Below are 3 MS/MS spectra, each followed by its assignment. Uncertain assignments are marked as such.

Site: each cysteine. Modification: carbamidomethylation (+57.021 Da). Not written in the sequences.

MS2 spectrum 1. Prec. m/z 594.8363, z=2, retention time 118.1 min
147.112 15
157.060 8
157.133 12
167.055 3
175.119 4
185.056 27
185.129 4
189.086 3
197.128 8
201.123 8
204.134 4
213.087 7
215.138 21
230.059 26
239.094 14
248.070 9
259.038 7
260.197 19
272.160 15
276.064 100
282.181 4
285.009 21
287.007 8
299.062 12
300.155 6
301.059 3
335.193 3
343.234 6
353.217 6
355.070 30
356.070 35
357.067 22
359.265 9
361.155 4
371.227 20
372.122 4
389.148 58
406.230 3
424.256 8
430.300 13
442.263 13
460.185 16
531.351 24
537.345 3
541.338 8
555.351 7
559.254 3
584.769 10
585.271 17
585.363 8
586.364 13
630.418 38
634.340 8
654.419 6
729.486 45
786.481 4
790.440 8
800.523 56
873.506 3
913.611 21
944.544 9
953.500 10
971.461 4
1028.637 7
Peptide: CDLAVVTAVLK [likely, 70%] / CDLAVVTAVIK [unlikely, 25%]
Leucine and isoleucine cannot be told apart here.
Precursor neutral mass: 1187.658 Da
Annotation, taking the likeliest candidate: 147.112 = y1 | 157.133 = int. LA-CO | 185.129 = int. LA | 201.123 = int. VT | 248.070 = a2 | 260.197 = y2 | 272.160 = int. VTA | 276.064 = b2 | 300.155 = int. DLA | 359.265 = y3 | 361.155 = a3 | 371.227 = int. AVVT | 389.148 = b3 | 430.300 = y4 | 460.185 = b4 | 531.351 = y5 | 559.254 = b5 | 630.418 = y6 | 729.486 = y7 | 800.523 = y8 | 913.611 = y9 | 1028.637 = y10

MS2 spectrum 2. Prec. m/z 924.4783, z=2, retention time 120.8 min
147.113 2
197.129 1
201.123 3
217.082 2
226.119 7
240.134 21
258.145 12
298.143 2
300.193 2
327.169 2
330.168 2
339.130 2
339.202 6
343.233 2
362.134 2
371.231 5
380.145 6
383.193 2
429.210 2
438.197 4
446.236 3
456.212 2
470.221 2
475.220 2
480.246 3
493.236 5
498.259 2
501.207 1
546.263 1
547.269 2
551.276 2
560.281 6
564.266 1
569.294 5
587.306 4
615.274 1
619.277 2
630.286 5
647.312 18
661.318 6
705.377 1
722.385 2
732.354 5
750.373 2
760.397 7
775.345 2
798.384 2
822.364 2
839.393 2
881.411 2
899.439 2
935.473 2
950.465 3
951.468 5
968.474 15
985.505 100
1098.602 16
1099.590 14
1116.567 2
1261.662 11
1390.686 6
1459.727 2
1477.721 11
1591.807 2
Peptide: ASVLSEYLPQISNNNAK [confident, 99%]
Chemical formula: C80H130N22O28
Bond coverage: 11 of 16
Precursor neutral mass: 1846.942 Da
Annotation: 147.113 = y1 | 201.123 = y2-NH3 | 217.082 = int. SE | 226.119 = int. PQ | 240.134 = b3-H2O | 258.145 = b3 | 300.193 = int. SVL | 330.168 = int. LSE | 339.202 = int. LPQ | 343.233 = a4 | 362.134 = int. SEY-H2O | 371.231 = b4 | 380.145 = int. SEY | 429.210 = y4-NH3 | 446.236 = y4 | 560.281 = y5 | 569.294 = b6-H2O | 587.306 = b6 | 630.286 = y6-NH3 | 647.312 = y6 | 732.354 = b7-H2O | 750.373 = b7 | 760.397 = y7 | 968.474 = y9-NH3 | 985.505 = y9 | 1098.602 = y10 | 1261.662 = y11 | 1390.686 = y12 | 1459.727 = y13-H2O | 1477.721 = y13

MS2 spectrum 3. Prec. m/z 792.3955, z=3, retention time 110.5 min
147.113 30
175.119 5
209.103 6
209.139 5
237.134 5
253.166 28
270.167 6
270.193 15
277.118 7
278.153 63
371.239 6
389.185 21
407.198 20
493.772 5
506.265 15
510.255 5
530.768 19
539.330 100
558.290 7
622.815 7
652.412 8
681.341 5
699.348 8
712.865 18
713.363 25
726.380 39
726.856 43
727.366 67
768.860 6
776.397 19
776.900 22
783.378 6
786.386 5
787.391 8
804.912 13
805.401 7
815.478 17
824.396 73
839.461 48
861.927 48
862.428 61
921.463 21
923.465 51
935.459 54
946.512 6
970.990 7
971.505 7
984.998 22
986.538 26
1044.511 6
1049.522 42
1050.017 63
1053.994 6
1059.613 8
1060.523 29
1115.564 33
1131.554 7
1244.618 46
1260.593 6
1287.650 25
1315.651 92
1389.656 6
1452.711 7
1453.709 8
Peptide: LRPETEIFEEAHVGNFVEMK [confident, 99%]
Chemical formula: C106H163N27O33S
Bond coverage: 15 of 19
Precursor neutral mass: 2374.165 Da
Annotation: 147.113 = y1 | 175.119 = b3-H2O++ | 209.103 = int. AH | 209.139 = int. HV-CO | 237.134 = int. HV | 253.166 = b2-NH3 | 270.193 = b2 | 277.118 = int. FE | 278.153 = y2 | 389.185 = y3-H2O | 407.198 = y3 | 493.772 = b8++ | 506.265 = y4 | 530.768 = y9++ | 558.290 = b9++ | 622.815 = b10++ | 726.380 = b6 | 726.856 = b12++ | 768.860 = y13++ | 776.397 = b13++ | 776.900 = b13++ iso1 | 786.386 = prec-H2O+++ | 804.912 = b14++ | 824.396 = y7 | 839.461 = b7 | 861.927 = b15++ | 862.428 = b15++ iso1 | 923.465 = y8 | 935.459 = b16++ | 984.998 = b17++ | 986.538 = b8 | 1049.522 = b18++ | 1050.017 = b18++ iso1 | 1060.523 = y9 | 1115.564 = b9 | 1131.554 = y10 | 1244.618 = b10 | 1260.593 = y11 | 1287.650 = a11 | 1315.651 = b11 | 1389.656 = y12 | 1452.711 = b12 | 1453.709 = b12 iso1

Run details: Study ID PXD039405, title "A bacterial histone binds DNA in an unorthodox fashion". Proteins were proteolysed with trypsin. The fragments were produced by HCD.